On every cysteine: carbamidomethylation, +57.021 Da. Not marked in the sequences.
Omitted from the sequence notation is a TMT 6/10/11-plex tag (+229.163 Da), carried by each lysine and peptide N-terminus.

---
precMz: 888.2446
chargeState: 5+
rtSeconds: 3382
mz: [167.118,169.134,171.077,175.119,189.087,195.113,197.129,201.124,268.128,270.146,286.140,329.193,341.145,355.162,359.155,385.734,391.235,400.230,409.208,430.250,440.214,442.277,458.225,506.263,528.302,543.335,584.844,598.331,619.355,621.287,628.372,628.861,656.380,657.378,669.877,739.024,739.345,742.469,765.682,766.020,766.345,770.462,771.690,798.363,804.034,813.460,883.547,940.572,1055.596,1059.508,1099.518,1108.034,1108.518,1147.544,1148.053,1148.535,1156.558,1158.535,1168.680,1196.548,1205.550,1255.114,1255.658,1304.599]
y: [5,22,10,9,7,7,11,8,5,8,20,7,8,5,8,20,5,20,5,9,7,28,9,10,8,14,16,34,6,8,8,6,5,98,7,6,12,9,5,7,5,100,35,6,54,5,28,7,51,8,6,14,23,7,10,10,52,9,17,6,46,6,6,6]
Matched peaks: {"175.119": "y1 +R", "400.230": "y3 +PQ", "598.331": "y5 +PT", "771.690": "y20³⁺", "1205.550": "y21²⁺ +P", "804.034": "y21³⁺", "430.250": "b2 +EA", "543.335": "b3 +L", "657.378": "b4 +N", "770.462": "b5 +I", "883.547": "b6 +I", "940.572": "b7 +G", "1055.596": "b8 +D", "1168.680": "b9 +I", "1059.508": "y19-H3PO4²⁺", "1108.034": "y20-H3PO4²⁺", "1156.558": "y21-H3PO4²⁺", "1196.548": "y21-H2O²⁺", "742.469": "a5", "167.118": "int PP-CO", "169.134": "int PV-CO", "171.077": "int ST-H2O", "189.087": "int ST", "195.113": "int PP", "197.129": "int PV", "201.124": "int IS", "286.140": "int IGD", "391.235": "int PVPP", "409.208": "int PPVD", "506.263": "int PPPVD", "621.287": "int PPPVDD"}
Ranking:
  EALNIIGDISTSTVSTPVPPPVDDTWLQNTSGHS[Phospho]PTPQR | medium
  EALNIIGDISTSTVSTPVPPPVDDTWLQNTS[Phospho]GHSPTPQR | very low
From protein: Dynamin-2 (Dnm2, P39054) | Species: Mus musculus | Observed mass: 4436.187 Da

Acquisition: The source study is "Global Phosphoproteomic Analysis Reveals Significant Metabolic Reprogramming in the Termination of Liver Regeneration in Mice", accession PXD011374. Taxon: Mus musculus. Sample details: material: liver; extract: phosphopeptides (IMAC enrichment). Digestion of the proteins employed trypsin. Fragmentation was carried out by HCD, with Q Exactive Plus as the instrument.